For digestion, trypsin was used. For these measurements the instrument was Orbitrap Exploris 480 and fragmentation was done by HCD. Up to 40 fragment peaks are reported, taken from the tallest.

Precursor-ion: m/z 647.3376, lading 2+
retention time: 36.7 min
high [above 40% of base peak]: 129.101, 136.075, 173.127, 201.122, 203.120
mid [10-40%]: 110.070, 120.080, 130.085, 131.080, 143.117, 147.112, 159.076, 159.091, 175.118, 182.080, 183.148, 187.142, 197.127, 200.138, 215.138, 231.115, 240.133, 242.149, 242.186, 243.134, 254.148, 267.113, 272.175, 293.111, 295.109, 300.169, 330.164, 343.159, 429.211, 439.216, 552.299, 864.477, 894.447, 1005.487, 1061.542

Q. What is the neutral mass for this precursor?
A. It is 1292.661 Da, since (m/z − 1.00728) × 2 gives that value.

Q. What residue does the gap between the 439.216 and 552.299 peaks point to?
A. The gap equals 113.083 and corresponds to leucine or isoleucine (L/I), which has a residue mass of 113.084.

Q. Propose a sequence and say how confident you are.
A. {"GTIQNDILKEY": 0.99}

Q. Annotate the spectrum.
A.
a2 131.080
immonium Y 136.075
b2 159.076
y1 182.080
b3-H2O 254.148
y2-H2O 293.111
NDI internal 343.159
y3 439.216
y4 552.299
y7 894.447
y8-NH3 1005.487

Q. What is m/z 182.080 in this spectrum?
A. It is y1 at m/z 182.080: the last residue (Y), charge 1+.

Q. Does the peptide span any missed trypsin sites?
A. Cleavage was missed after K9, for a total of 1.